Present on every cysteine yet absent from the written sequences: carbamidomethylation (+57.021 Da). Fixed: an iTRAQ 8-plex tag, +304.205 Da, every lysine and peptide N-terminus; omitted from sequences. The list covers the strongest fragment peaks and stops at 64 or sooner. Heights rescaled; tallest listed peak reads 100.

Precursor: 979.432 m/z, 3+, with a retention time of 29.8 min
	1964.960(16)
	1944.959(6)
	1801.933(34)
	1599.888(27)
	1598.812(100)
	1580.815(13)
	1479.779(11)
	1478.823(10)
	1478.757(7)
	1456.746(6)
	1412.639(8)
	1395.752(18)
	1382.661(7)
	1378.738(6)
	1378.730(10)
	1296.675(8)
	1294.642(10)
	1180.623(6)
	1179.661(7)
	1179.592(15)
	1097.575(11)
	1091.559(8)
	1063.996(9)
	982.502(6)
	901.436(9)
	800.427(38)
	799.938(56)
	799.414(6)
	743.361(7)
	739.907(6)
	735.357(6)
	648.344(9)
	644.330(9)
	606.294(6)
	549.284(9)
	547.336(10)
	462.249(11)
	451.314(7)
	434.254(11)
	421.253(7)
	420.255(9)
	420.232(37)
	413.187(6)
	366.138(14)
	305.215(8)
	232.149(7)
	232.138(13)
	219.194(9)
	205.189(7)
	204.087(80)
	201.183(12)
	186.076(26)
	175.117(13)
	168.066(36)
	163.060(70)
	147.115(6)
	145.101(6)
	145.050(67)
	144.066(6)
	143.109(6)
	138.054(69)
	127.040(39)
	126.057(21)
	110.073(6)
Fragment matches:
  175.117 y1
  462.249 y3
  549.284 y4
  420.232 b1
  138.054 oxonium HexNAc fragment
  144.066 oxonium HexNAc fragment
  168.066 oxonium HexNAc-2H2O
  186.076 oxonium HexNAc-H2O
  204.087 oxonium HexNAc
  366.138 oxonium HexHexNAc
  982.502 Y3++
  1395.752 Y0
  1598.812 Y1
  1801.933 Y2
  305.215 tag ion
Proposed peptides:
- DSLN(HexNAc2Hex7)ISWTR 90%
Molecular formula: C112[13C]7H194N19[15N]O64
Theoretical neutral mass: 2935.2746 Da
Matched intensity: 41%
Source protein: Ig-like domain-containing protein (A0ABI7Y275)
Species: Felis catus
Measured neutral mass: 2935.274 Da

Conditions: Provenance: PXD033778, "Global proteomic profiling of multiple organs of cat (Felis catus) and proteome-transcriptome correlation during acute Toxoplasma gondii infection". organism=Felis catus. Experimental condition: time: 7 days post-infection. Cleaved with trypsin. Mass spectrometer: TripleTOF 5600.